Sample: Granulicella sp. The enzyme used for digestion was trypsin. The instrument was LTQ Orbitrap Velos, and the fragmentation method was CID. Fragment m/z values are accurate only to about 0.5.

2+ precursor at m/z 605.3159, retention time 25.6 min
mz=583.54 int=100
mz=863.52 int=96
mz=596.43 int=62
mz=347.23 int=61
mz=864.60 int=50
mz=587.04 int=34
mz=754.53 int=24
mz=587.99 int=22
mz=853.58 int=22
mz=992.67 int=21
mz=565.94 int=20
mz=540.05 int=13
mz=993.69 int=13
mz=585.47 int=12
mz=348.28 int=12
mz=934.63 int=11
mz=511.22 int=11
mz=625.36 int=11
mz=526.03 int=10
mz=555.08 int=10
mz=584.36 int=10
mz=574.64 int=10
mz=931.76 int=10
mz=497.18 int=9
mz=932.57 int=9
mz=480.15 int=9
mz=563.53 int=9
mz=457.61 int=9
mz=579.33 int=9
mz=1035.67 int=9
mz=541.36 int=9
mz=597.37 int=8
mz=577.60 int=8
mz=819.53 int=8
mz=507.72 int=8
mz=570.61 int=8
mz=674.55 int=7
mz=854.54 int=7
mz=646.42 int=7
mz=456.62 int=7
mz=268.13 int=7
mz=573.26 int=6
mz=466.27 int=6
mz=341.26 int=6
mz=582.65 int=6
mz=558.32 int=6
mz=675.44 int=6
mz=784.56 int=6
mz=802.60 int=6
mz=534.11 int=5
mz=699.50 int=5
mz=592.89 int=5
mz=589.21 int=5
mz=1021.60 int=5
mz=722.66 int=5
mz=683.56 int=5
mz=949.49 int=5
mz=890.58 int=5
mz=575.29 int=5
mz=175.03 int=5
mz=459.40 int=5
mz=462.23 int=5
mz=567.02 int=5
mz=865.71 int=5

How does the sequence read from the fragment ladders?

The precursor is at m/z 605.3159, its charge is 2+, and its neutral mass is 1208.617 Da.

The y series goes from the C-terminus, and its starting value is water plus a proton (19.018):
y? 347.23: +328.21 = residues not identified by this step
y? 462.23: +115.00 = D
y? 625.36: +163.13 = Y
y? 754.53: +129.17 = E
y? 853.58: +99.05 = V
Step from the last y ion to MH+: 356.04 = residues not identified by this step

b ions, from the N-terminus, starting at a proton (1.007):
b? 585.47: +584.46 = residues not identified by this step
b? 863.52: +278.05 = a gap consistent with D + Y, or F + M, or M + M(+15.99)
b? 934.63: +71.11 = A
b? 1035.67: +101.04 = T
Beyond the last b ion, up to the whole peptide (MH+, less water): 155.94 = R

So far the sequence reads [356.04 Da]VEYDATR, with masses in place of the unread parts.

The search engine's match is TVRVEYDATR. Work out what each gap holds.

Gap 356.04 -> TVR (356.217)
Its calculated mass is 1208.615 Da, and the precursor gives 1208.617.

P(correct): 99%
Matched peaks:
347.23  y3
462.23  y4
555.08  y9(2+)
585.47  b5
596.43  p-H2O(2+)
625.36  y5
754.53  y6
853.58  y7
854.54  y7 M+1
863.52  b7
864.60  b7 M+1
934.63  b8
992.67  y8-NH3
993.69  y8-NH3 M+1
1035.67  b9